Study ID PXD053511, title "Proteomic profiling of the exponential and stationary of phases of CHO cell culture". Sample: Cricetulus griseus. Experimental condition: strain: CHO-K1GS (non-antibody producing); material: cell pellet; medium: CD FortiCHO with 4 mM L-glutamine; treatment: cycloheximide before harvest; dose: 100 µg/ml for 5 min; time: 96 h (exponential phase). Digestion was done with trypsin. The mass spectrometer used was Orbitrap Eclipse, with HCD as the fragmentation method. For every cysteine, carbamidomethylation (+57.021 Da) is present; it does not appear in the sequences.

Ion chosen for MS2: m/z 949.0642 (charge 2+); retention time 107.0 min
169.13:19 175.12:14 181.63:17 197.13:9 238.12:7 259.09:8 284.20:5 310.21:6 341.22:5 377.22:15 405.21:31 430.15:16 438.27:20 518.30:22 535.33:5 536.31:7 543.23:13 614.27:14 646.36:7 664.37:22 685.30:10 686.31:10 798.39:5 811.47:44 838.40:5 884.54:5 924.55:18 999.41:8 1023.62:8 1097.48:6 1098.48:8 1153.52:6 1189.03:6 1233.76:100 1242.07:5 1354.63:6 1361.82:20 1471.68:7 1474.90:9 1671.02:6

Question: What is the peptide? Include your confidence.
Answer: EPPVLQPLVLPPELSIR (confidence 99%)

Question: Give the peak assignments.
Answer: 175.12 y1, 811.47 y7, 924.55 y8, 1023.62 y9, 1233.76 y11, 1361.82 y12, 1474.90 y13, 1671.02 y15, 884.54 y16^2, 536.31 b5, 664.37 b6, 405.21 b4-H2O, 518.30 b5-H2O, 646.36 b6-H2O, 169.13 int PV-CO, 197.13 int PV, 310.21 int PVL, 341.22 int VLQ, 438.27 int PVLQ, 535.33 int PPVLQ

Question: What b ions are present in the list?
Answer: b5 and b6.

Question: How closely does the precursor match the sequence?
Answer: The error is +2.9 ppm relative to the theoretical m/z of 949.0615.

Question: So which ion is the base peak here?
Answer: The m/z 1233.76 peak is y11, meaning the last 11 residues (PLVLPPELSIR), charge 1+.

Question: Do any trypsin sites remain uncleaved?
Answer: None present.